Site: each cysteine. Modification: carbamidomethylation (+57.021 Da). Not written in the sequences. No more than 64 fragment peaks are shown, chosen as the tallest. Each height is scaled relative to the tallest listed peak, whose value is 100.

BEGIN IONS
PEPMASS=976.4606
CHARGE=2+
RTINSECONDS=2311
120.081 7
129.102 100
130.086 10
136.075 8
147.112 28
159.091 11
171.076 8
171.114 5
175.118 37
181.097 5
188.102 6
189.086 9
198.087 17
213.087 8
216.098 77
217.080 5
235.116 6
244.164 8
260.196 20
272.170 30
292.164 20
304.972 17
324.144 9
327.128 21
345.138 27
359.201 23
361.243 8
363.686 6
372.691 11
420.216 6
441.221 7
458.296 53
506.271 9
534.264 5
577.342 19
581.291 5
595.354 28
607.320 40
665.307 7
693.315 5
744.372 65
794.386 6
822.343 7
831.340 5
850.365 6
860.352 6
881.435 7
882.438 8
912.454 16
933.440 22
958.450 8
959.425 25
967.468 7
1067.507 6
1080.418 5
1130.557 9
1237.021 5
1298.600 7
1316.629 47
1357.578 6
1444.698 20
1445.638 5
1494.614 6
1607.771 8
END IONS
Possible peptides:
#1 NTEYKGEYWADHPTIK: 0.99
Mods: none
Elemental formula: C89H126N22O28
Mass error: -2.3 ppm
Matched intensity: 55%
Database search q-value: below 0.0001
Source protein: Probable E3 ubiquitin-protein ligase HERC4 (Herc4, Q6PAV2)
Order taken from the database: N1-T2, Y8-D11
What each peak is: 129.102 y1-H2O, 130.086 y1-NH3, 136.075 immonium Y, 147.112 y1, 159.091 immonium W, 188.102 a2, 198.087 b2-H2O, 216.098 b2, 235.116 int(HP), 260.196 y2, 292.164 int(YK), 327.128 b3-H2O, 345.138 b3, 361.243 y3, 458.296 y4, 577.342 y5-H2O, 595.354 y5, 693.315 b6, 822.343 b7, 967.468 parent-H2O 2+, 1130.557 y9, 1298.600 y11-H2O, 1316.629 y11, 1357.578 b11, 1444.698 y12, 1494.614 b12, 1607.771 y13

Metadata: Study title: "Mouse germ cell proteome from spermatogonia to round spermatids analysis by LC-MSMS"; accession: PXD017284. Sample organism: Mus musculus. Enzymatic digestion was performed using trypsin. Instrument and fragmentation method: Q Exactive HF, HCD.